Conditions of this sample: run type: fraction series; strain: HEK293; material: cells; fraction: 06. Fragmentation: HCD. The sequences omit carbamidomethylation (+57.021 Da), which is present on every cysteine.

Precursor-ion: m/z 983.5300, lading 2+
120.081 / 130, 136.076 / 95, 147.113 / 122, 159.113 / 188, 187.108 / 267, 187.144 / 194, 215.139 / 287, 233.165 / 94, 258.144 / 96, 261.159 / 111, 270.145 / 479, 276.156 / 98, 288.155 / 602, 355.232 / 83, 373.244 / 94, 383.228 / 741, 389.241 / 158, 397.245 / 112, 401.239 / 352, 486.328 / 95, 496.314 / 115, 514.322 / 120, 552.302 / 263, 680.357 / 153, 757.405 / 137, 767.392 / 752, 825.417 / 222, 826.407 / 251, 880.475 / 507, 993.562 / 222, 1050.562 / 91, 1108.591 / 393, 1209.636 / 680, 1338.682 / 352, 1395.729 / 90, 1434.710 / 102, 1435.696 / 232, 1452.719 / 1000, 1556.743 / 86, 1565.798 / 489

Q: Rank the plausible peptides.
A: SVTLLNETDILSQYLEK (90%)

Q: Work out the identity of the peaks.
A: 136.08 -> Imm-Y | 147.11 -> y1 | 159.11 -> a2 | 187.11 -> b2 | 187.14 -> internal-TL-CO | 215.14 -> internal-TL | 258.14 -> y2-H2O | 270.15 -> b3-H2O | 276.16 -> y2 | 288.16 -> b3 | 373.24 -> a4 | 383.23 -> b4-H2O | 389.24 -> y3 | 401.24 -> b4 | 486.33 -> a5 | 496.31 -> b5-H2O | 514.32 -> b5 | 552.30 -> y4 | 680.36 -> y5 | 757.41 -> b7 | 767.39 -> y6 | 880.48 -> y7 | 993.56 -> y8 | 1108.59 -> y9 | 1209.64 -> y10 | 1338.68 -> y11 | 1434.71 -> y12-H2O | 1435.70 -> y12-NH3 | 1452.72 -> y12 | 1565.80 -> y13

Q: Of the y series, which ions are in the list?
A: y1, y2, y3, y4, y5, y6, y7, y8, y9, y10, y11, y12 and y13.

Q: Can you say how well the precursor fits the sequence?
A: With a calculated m/z of 983.5226, the error comes to +7.5 ppm.

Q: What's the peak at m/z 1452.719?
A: The ion y12 accounts for m/z 1452.719: the last 12 residues (NETDILSQYLEK), charge 1+.

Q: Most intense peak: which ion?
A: For m/z 1452.719, the assignment is y12: the last 12 residues (NETDILSQYLEK), charge 1+.